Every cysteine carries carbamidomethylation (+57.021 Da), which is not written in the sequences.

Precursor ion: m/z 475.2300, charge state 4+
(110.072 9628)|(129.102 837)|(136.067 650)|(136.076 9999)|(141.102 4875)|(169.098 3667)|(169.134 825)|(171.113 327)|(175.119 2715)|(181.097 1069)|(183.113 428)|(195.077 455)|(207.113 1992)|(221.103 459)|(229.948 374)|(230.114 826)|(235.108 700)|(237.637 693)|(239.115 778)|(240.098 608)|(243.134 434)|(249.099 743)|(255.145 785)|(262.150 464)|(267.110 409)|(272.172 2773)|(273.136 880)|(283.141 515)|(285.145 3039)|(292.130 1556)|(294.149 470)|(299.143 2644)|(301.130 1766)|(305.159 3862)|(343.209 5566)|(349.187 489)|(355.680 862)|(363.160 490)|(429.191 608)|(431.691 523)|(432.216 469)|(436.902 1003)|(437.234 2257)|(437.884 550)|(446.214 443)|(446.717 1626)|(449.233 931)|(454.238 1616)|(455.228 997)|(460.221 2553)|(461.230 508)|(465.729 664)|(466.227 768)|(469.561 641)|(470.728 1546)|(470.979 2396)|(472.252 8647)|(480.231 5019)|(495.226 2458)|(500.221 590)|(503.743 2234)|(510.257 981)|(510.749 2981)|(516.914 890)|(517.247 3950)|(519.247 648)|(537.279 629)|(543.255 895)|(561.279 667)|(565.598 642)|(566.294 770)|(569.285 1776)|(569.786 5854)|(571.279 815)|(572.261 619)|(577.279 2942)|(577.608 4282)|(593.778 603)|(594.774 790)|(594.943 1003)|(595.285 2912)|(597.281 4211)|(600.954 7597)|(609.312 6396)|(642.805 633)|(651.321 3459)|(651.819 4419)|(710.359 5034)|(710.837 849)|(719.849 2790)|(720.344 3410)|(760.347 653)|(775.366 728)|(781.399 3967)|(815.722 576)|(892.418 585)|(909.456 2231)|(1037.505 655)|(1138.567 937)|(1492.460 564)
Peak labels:
y1: 175.12
y2: 272.17
y3: 343.21
y4: 472.25
y5: 609.31
y5^2: 305.16
y6: 710.36
y6^2: 355.68
y7: 781.40
y8: 909.46
y8^2: 455.23
y9: 1037.51
y10: 1138.57
y10^2: 569.79
y11^2: 651.32
y12^2: 719.85
y12^3: 480.23
y14^3: 577.28
y15^3: 600.95
b2: 169.10
b4: 460.22
b5: 597.28
b5^2: 299.14
b6: 760.35
b8^2: 495.23
b10^2: 594.77
y2-NH3: 255.15
y4-H2O: 454.24
y8-NH3: 892.42
y8-NH3^2: 446.72
y9-H2O^2: 510.26
y9-NH3^2: 510.75
y10-NH3^2: 561.28
y11-NH3^2: 642.81
y12-H2O^2: 710.84
y13-NH3^2: 775.37
a2: 141.10
a5: 569.29
precursor-H2O^4: 470.73
precursor-NH3^4: 470.98
internal AY-CO: 207.11
internal TH-H2O: 221.10
internal TQ: 230.11
internal AY: 235.11
internal TH: 239.12
internal HE-H2O: 249.10
internal HE: 267.11
internal HY-CO: 273.14
internal YQ: 292.13
internal HY: 301.13
internal YQH: 429.19
imm(H): 110.07
imm(Y): 136.08
y11^2 13C: 651.82
y12^2 13C: 720.34
Call: PAYQHYTQQATHEAPR - very strong
Chemical formula: C83H120N26O26
Calculated monoisotopic mass: 1896.8867 Da
Precursor mass error: +2.2 ppm
Matched intensity: 77%
Bond coverage: 14 of 15
Neutral mass: 1896.891 Da
Order not shown by the fragments: Y3-Q4

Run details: The sample derives from Homo sapiens. The method of fragmentation was HCD.